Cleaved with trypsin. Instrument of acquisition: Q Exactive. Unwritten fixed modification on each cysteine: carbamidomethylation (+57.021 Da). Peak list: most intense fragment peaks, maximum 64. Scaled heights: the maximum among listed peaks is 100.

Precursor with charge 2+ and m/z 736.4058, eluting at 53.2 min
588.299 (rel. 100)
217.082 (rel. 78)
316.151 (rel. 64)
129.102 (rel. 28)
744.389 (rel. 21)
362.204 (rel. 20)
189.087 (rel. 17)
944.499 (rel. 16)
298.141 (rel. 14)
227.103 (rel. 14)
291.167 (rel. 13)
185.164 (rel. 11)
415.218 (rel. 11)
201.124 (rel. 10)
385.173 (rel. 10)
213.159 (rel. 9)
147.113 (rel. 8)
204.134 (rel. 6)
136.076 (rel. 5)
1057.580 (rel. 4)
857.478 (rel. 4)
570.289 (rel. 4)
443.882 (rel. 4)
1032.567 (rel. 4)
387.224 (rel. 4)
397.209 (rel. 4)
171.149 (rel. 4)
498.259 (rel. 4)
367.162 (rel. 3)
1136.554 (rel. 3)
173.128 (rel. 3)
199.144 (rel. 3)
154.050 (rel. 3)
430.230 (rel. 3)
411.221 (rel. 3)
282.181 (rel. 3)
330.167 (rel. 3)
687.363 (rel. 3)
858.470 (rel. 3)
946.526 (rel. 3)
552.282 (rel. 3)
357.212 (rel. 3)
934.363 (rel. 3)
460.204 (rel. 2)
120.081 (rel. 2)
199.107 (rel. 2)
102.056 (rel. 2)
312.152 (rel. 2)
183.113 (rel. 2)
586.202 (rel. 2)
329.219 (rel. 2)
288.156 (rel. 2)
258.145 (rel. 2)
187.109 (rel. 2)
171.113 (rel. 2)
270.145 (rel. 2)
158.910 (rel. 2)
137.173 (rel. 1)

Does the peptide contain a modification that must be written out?
No, none.

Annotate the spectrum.
147.11 -> y1 +K; 204.13 -> y2 +G; 291.17 -> y3 +S; 362.20 -> y4 +A; 588.30 -> y6 +PE; 687.36 -> y7 +V; 744.39 -> y8 +G; 857.48 -> y9 +L; 944.50 -> y10 +S; 1057.58 -> y11 +I; 217.08 -> b2 +SE; 316.15 -> b3 +V; 415.22 -> b4 +V; 129.10 -> y1-H2O; 187.11 -> y2-NH3; 570.29 -> y6-H2O; 298.14 -> b3-H2O; 397.21 -> b4-H2O; 189.09 -> a2; 288.16 -> a3; 387.22 -> a4; 171.11 -> int(LG); 171.15 -> int(VV-CO); 173.13 -> int(IS-CO); 183.11 -> int(IS-H2O); 185.16 -> int(VI-CO); 199.11 -> int(PE-CO); 199.14 -> int(VV); 201.12 -> int(IS); 213.16 -> int(VI); 227.10 -> int(PE); 258.15 -> int(SLG); 357.21 -> int(SLGV); 385.17 -> int(PEAS); 102.06 -> immonium E

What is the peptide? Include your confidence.
SEVVISLGVPEASGK 0.99